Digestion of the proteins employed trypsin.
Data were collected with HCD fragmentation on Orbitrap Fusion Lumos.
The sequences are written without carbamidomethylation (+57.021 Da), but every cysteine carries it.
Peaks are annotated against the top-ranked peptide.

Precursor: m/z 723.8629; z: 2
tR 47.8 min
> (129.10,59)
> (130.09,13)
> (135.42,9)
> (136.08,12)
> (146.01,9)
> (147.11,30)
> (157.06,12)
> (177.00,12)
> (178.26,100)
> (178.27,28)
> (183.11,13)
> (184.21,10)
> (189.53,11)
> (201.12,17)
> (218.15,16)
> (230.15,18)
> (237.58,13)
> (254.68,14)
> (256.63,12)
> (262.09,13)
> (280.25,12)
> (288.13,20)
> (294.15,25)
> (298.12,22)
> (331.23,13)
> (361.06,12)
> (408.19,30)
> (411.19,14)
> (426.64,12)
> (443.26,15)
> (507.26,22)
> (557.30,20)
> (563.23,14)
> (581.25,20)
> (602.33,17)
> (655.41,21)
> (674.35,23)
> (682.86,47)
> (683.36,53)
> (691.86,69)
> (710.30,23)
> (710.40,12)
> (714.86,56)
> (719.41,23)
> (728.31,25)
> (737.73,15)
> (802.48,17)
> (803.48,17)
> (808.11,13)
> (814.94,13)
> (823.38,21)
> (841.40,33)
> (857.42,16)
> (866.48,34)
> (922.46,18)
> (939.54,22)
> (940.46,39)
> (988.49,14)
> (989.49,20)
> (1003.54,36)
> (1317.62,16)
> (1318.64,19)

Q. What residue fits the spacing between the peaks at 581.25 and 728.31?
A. Observed difference: 147.06. Matching residue: phenylalanine (F). Residue mass: 147.07.

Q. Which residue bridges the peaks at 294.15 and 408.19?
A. Spacing 114.04 -> asparagine (N), residue mass 114.04.

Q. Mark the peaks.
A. 691.86: precursor-CH4SO 2+; 129.10: y1-H2O; 714.86: precursor-H2O 2+; 940.46: b7; 1003.54: y8; 866.48: y7; 841.40: b6; 147.11: y1; 408.19: y3; 294.15: y2; 728.31: b5; 719.41: y6; 710.30: b5-H2O; 939.54: y8-CH4SO; 507.26: y4; 298.12: b2-H2O; 823.38: b6-H2O; 655.41: y6-CH4SO; 288.13: a2; 581.25: b4; 922.46: b7-H2O; 230.15: y2-CH4SO; 803.48: y7-CH4SO 13C; 802.48: y7-CH4SO; 443.26: y4-CH4SO; 563.23: b4-H2O; 130.09: y1-NH3

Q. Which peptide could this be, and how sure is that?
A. EWQHFLVVNM[+15.9949]K
Probability: 99%

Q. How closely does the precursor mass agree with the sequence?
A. Error -0.9 ppm vs. calculated m/z 723.8636.

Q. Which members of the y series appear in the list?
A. y1, y2, y3, y4, y6, y7 and y8.

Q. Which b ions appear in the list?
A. b4, b5, b6 and b7.

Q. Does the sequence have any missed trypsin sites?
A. Missed sites: 0.